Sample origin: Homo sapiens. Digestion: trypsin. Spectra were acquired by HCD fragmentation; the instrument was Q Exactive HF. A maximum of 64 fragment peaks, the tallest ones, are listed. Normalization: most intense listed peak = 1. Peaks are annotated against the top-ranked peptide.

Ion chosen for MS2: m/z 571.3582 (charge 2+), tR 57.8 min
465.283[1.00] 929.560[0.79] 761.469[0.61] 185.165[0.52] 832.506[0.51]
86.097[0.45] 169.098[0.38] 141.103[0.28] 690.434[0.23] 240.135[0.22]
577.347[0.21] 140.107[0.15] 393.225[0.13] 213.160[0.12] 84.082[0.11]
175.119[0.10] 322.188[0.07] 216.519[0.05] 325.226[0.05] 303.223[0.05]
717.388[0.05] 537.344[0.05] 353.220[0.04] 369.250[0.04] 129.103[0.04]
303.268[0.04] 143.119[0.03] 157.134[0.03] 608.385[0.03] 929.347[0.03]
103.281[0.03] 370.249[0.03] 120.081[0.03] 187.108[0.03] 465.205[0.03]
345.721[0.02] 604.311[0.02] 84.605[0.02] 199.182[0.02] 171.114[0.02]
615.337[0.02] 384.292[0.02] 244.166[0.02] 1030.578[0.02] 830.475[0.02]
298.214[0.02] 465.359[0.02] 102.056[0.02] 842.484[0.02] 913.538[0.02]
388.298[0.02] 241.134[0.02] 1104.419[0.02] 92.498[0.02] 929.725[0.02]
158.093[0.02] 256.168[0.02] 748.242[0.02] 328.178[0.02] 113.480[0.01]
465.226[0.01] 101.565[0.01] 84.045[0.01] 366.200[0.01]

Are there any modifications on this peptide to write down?
Yes, it carries propionylation on K7.

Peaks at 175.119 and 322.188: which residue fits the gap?
Peak-to-peak difference 147.069; matches phenylalanine (F), residue mass 147.068.

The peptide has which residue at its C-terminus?
Arginine [R].

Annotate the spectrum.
{"y1": 175.119, "y2": 322.188, "y3": 393.225, "y4": 577.347, "y5": 690.434, "y5++": 345.721, "y6": 761.469, "y7": 832.506, "y8": 929.560, "y8++": 465.283, "b2": 213.160, "y1-NH3": 158.093, "a2": 185.165, "PA-CO internal": 141.103, "PA internal": 169.098, "PAA internal": 240.135, "K[Propionyl]A internal": 256.168, "LK[Propionyl] internal": 298.214, "IPAA internal": 353.220, "ALK[Propionyl] internal": 369.250, "PAALK[Propionyl] internal": 537.344, "imm. L/I": 86.097, "imm. F": 120.081}

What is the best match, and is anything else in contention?
VIPAALK[Propionyl]AFR
Confidence: 90%

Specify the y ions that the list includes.
y1, y2, y3, y4, y5, y6, y7 and y8.

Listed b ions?
b2.

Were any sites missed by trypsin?
No site was missed.